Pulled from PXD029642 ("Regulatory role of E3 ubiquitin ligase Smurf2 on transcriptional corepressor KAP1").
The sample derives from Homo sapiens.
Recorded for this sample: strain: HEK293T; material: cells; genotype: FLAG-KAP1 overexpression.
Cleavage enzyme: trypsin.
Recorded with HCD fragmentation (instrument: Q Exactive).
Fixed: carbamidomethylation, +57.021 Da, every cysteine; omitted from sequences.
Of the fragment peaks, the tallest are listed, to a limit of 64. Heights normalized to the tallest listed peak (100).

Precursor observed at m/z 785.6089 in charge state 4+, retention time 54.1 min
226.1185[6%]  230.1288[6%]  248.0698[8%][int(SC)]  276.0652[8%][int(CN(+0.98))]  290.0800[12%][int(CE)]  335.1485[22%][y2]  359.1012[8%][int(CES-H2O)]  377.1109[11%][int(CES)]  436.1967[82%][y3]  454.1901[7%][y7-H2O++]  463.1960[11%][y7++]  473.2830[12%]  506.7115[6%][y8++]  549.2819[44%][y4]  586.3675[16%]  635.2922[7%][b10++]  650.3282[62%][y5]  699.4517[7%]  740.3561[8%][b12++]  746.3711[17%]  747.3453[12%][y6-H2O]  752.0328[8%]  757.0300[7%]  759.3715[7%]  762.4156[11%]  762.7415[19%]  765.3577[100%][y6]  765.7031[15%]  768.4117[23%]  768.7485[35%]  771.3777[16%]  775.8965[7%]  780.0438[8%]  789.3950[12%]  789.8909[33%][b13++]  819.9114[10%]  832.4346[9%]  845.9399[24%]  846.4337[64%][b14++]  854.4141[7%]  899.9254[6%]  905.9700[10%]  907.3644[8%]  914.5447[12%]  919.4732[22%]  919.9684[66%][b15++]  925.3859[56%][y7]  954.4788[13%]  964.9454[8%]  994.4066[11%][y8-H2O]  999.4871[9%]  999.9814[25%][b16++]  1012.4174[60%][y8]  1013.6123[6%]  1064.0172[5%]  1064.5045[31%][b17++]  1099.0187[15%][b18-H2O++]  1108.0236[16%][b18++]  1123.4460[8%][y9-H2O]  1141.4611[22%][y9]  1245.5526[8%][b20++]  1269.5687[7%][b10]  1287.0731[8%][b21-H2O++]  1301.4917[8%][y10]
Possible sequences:
- TVYCN(+0.98)VHKHEPLVLFCESCDTLTCR - likely, 70%
Measured neutral mass: 3138.406 Da